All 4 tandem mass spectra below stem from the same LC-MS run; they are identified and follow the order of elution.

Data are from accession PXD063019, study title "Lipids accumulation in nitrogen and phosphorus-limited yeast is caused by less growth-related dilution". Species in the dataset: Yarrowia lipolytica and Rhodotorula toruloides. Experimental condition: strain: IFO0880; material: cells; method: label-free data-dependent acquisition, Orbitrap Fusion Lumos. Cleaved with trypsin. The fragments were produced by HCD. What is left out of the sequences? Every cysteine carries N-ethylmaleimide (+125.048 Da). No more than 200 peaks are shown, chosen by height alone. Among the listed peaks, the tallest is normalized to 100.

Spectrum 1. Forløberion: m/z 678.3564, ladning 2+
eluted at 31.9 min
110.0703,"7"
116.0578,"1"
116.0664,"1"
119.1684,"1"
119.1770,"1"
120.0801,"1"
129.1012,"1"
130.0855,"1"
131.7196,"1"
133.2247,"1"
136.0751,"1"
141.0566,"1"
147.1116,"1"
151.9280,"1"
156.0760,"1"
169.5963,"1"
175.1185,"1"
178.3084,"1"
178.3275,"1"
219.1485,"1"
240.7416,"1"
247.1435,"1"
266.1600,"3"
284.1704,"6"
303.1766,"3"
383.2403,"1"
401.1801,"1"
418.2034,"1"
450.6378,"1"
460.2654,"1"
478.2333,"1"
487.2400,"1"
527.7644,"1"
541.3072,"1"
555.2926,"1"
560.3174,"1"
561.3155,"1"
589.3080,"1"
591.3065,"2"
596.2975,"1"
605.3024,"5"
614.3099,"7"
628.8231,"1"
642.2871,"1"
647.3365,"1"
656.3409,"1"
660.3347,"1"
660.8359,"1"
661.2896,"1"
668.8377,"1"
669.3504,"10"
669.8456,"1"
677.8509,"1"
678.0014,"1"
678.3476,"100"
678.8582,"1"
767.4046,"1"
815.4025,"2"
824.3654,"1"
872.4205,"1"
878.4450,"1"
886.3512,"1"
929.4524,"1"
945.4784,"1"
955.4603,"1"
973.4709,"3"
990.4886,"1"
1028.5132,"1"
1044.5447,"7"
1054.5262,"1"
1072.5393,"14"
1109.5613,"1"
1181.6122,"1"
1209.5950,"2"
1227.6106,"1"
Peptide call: VFGREPEGTVHK
Estimated confidence: very high, 99%
Explained peaks: 1072.5393: b10; 669.3504: prec-H2O(2+); 1044.5447: a10; 110.0703: imm. H; 284.1704: y2; 605.3024: b11(2+); 973.4709: b9; 266.1600: y2-H2O; 815.4025: b7; 1209.5950: b11; 767.4046: y7; 129.1012: y1-H2O; 147.1116: y1; 589.3080: b5; 541.3072: y5; 478.2333: b9-H2O(2+); 955.4603: b9-H2O; 1054.5262: b10-H2O; 1109.5613: y10; 383.2403: y3; 219.1485: a2; 628.8231: y11(2+); 130.0855: y1-NH3; 460.2654: b4; 487.2400: b9(2+); 596.2975: b11-H2O(2+); 945.4784: a9; 120.0801: imm. F; 872.4205: b8; 561.3155: a5; 555.2926: y10(2+); 527.7644: b10-H2O(2+); 247.1435: b2

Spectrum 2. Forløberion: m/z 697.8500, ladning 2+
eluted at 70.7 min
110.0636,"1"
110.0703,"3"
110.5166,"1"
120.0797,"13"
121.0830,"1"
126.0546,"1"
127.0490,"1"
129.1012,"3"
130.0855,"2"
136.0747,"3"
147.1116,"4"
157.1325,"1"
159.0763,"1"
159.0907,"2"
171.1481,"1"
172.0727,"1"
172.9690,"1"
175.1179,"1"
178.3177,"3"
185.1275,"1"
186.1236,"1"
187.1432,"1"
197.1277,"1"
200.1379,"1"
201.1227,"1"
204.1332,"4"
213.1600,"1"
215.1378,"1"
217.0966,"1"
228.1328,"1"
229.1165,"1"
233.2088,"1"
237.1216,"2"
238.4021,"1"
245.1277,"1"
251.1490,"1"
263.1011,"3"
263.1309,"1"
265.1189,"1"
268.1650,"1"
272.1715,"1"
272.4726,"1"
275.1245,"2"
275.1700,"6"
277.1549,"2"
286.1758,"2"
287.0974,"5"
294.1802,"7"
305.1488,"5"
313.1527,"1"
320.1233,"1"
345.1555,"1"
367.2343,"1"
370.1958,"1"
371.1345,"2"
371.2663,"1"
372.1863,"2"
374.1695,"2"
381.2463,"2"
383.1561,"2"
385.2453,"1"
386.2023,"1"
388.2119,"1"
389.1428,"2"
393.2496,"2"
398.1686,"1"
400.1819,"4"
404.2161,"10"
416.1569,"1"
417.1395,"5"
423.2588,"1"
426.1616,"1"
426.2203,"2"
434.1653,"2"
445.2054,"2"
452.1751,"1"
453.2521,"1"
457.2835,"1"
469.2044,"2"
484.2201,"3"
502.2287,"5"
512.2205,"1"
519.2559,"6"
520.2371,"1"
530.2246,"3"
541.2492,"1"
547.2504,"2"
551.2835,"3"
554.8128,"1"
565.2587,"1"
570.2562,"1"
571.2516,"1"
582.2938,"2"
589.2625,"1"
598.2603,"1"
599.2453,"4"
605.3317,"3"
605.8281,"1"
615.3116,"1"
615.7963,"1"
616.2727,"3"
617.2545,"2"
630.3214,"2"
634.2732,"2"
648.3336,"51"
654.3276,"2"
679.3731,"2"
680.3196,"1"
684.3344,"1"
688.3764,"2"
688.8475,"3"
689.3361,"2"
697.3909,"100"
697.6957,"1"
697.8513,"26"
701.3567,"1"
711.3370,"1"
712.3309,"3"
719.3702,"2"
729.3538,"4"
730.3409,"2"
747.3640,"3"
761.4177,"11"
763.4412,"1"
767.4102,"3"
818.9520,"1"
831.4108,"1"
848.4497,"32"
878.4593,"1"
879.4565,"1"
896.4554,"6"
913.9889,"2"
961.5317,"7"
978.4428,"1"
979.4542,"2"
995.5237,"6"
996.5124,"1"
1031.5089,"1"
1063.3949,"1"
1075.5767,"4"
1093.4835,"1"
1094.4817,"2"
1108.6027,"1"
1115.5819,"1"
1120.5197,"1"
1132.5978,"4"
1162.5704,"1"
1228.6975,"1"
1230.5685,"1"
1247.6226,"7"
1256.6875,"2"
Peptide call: FN[Deamidated]GNLSIPFEAGK
Estimated confidence: very high, 99%
Explained peaks: 648.3336: y6; 848.4497: y8; 697.8513: prec(2+); 120.0797: imm. F; 761.4177: y7; 404.2161: y4; 961.5317: y9; 1247.6226: y12; 519.2559: a5; 275.1700: y3; 502.2287: int(PFEAG); 417.1395: b4-NH3; 287.0974: int(N[Deamidated]GN); 729.3538: b7-H2O; 1075.5767: y10; 204.1332: y2; 400.1819: int(N[Deamidated]GNL); 1132.5978: y11; 147.1116: y1; 551.2835: y5; 688.8475: prec-H2O(2+); 530.2246: b5-NH3; 263.1011: b2; 616.2727: b6-H2O; 747.3640: b7; 129.1012: y1-H2O; 445.2054: int(PFEA); 372.1863: int(GNLS); 434.1653: b4; 630.3214: y6-H2O; 719.3702: a7; 547.2504: b5; 374.1695: int(PFE); 689.3361: prec-NH3(2+); 730.3409: b7-NH3; 130.0855: y1-NH3; 634.2732: b6; 617.2545: b6-NH3; 228.1328: int(NL); 320.1233: b3; 386.2023: y4-H2O; 1120.5197: b10; 615.3116: y12-H2O(2+); 186.1236: y2-H2O; 245.1277: int(PF); 1230.5685: b12-H2O; 416.1569: b4-H2O; 1115.5819: y11-NH3; 200.1379: int(NL-CO); 201.1227: int(LS); 615.7963: y12-NH3(2+); 172.0727: int(GN); 121.0830: imm. F 13C

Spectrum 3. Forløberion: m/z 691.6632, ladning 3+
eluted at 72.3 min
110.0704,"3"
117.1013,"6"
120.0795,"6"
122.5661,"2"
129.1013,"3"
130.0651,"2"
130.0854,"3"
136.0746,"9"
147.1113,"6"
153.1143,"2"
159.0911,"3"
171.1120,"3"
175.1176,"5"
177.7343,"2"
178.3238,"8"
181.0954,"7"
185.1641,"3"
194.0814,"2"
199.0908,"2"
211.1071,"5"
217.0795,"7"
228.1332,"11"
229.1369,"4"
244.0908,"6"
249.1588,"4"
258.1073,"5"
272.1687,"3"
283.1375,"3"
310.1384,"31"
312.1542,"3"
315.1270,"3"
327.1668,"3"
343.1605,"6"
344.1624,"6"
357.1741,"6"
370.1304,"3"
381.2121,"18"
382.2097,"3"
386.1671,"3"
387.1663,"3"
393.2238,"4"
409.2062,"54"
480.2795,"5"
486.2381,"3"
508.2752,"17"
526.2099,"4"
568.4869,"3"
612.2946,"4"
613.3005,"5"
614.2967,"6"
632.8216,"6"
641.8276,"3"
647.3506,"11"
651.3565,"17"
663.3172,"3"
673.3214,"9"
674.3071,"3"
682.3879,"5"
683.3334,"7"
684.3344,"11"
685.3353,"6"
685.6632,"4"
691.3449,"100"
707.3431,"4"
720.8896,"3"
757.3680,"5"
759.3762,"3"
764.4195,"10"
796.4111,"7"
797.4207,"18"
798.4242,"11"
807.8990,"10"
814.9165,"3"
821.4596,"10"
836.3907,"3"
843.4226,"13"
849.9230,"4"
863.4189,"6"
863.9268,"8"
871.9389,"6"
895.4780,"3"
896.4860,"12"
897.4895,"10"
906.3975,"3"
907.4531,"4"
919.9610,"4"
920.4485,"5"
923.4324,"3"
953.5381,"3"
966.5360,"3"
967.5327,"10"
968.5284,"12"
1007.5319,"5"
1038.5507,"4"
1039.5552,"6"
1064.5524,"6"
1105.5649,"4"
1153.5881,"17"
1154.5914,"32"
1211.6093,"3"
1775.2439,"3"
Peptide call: N[Deamidated]GSGAATSSGAFGWGLPEHLR
Estimated confidence: high, 90%
Explained peaks: 651.3565: y5; 843.4226: y16(2+); 821.4596: y7; 807.8990: y15(2+); 1064.5524: y9; 120.0795: imm. F; 632.8216: y11-H2O(2+); 757.3680: y14(2+); 175.1176: y1; 1007.5319: y8; 907.4531: y18(2+); 110.0704: imm. H; 159.0911: imm. W; 1211.6093: y10; 641.8276: y11(2+); 370.1304: b5-H2O

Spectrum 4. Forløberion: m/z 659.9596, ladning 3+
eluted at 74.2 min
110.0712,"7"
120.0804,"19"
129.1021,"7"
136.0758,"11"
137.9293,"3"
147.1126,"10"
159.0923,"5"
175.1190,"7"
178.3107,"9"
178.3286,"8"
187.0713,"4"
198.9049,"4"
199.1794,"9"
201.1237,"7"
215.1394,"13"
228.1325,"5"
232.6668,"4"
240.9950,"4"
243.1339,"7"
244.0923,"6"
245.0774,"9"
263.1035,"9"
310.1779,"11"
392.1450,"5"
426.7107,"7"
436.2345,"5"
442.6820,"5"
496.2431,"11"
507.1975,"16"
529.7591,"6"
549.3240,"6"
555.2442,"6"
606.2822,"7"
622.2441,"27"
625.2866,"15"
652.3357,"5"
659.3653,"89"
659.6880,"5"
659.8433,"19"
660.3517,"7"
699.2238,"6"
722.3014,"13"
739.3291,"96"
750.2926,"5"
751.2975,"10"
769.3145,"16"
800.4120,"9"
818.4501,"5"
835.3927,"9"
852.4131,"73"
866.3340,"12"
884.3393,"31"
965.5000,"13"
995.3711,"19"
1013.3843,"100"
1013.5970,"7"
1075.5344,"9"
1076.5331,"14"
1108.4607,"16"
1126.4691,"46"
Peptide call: LSNPGEFDELLNEDAYK, carrying an aluminium ion in place of three protons (+23.958 Da) at an undetermined site
Estimated confidence: high, 90%
Explained peaks: 1013.3843: b9; 739.3291: y6; 852.4131: y7; 1126.4691: b10; 884.3393: b8; 622.2441: b6; 995.3711: b9-H2O; 120.0804: imm. F; 1108.4607: b10-H2O; 769.3145: b7; 625.2866: y5; 1076.5331: y9-H2O; 965.5000: y8; 722.3014: y6-NH3; 215.1394: int(EL-CO); 866.3340: b8-H2O; 496.2431: y4; 310.1779: y2; 136.0758: imm. Y; 751.2975: b7-H2O; 147.1126: y1; 245.0774: int(DE); 835.3927: y7-NH3; 263.1035: int(FD); 201.1237: b2; 426.7107: y7(2+); 243.1339: int(EL); 129.1021: y1-H2O; 555.2442: y14(3+); 699.2238: int(PGE[Cation:Al]FDE); 244.0923: int(NE); 392.1450: int(FDE); 187.0713: int(DA)